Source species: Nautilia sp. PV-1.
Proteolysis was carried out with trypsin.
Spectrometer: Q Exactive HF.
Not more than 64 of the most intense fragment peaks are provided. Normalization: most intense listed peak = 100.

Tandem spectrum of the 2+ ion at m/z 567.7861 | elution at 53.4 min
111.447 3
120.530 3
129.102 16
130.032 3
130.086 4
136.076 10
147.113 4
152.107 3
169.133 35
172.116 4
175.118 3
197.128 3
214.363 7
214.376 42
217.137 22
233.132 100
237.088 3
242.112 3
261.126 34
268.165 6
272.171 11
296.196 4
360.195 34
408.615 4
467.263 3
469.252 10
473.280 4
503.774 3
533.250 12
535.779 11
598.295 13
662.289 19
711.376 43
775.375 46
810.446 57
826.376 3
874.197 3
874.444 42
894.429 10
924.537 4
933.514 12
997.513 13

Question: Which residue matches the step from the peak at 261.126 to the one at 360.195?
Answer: The match is valine (V): gap 99.069, residue mass 99.068.

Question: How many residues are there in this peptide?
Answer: 9 residues long.

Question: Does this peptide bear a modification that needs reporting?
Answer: Yes, it carries oxidation on M1 and oxidation on M6.

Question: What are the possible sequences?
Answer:
  M(+15.99)IVIEM(+15.99)NPR [very high]

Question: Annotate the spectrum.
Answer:
ion	m/z
y1	175.12
b2-CH4SO	197.13
a2	233.13
b2	261.13
y2	272.17
b3-CH4SO	296.20
b3	360.20
y4-CH4SO	469.25
b4	473.28
y4	533.25
y5-CH4SO	598.30
y5	662.29
y6-CH4SO	711.38
y6	775.38
y7-CH4SO	810.45
y7	874.44

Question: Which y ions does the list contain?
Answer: y1, y2, y4, y5, y6 and y7.